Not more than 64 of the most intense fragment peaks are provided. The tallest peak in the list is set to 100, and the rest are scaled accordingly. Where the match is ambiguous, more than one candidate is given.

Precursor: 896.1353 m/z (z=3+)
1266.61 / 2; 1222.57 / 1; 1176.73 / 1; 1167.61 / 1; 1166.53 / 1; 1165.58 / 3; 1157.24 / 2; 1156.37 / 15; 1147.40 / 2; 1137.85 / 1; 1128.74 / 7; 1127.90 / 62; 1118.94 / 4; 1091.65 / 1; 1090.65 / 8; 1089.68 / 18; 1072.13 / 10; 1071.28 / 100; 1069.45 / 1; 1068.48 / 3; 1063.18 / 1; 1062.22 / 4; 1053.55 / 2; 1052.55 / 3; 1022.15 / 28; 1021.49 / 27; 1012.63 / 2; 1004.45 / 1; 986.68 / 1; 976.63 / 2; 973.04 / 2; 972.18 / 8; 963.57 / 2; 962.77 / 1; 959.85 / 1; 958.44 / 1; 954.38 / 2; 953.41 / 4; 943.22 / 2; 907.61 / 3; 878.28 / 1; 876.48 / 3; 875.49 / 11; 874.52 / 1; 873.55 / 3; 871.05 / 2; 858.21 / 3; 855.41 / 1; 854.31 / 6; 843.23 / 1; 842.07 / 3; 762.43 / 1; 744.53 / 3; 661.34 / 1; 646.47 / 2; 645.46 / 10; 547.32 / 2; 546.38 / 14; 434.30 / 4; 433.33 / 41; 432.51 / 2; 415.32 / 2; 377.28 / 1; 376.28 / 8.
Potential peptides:
- (+229.16)-GSADTTITISDEDFMEVVLGK(+229.16) (99%)
Modifications: a TMT 6/10/11-plex tag on the N-terminus and a TMT 6/10/11-plex tag on K21 | Molecular formula: C111[13C]8H194N24[15N]2O41S | Monoisotopic mass: 2685.3825 Da | Error: +0.6 ppm | Explained intensity: 77% | Bond coverage: 11 of 20 | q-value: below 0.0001 | Observed mass: 2685.384 Da | Order taken from the database: G1-I7, S10-E12, D13-F14
Annotated peaks: [(376.28, "y1"), (377.28, "y1 isotope"), (415.32, "y2-H2O"), (433.33, "y2"), (434.30, "y2 isotope"), (546.38, "y3"), (547.32, "y3 isotope"), (645.46, "y4"), (646.47, "y4 isotope"), (744.53, "y5"), (842.07, "b14^2+"), (873.55, "y6"), (874.52, "y6 isotope"), (875.49, "b7"), (876.48, "b7 isotope"), (907.61, "b15^2+"), (972.18, "b16^2+"), (976.63, "b8"), (1012.63, "b17-H2O^2+"), (1021.49, "b17^2+"), (1062.22, "b18-H2O^2+"), (1071.28, "b18^2+"), (1089.68, "b9"), (1090.65, "b9 isotope"), (1127.90, "b19^2+"), (1156.37, "b20^2+"), (1266.61, "y9")]

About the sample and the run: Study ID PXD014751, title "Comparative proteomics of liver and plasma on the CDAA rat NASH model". Organism of origin: Rattus norvegicus. The sample: strain: Han Wistar (RjHan:WI); time: 12 weeks on diet; diet: CDAA and CSAA animals mixed in one TMT plex. Digestion protease: trypsin. Instrument used: Orbitrap Fusion Lumos. Fragmentation used: CID. Fragment tolerance: 0.5 m/z.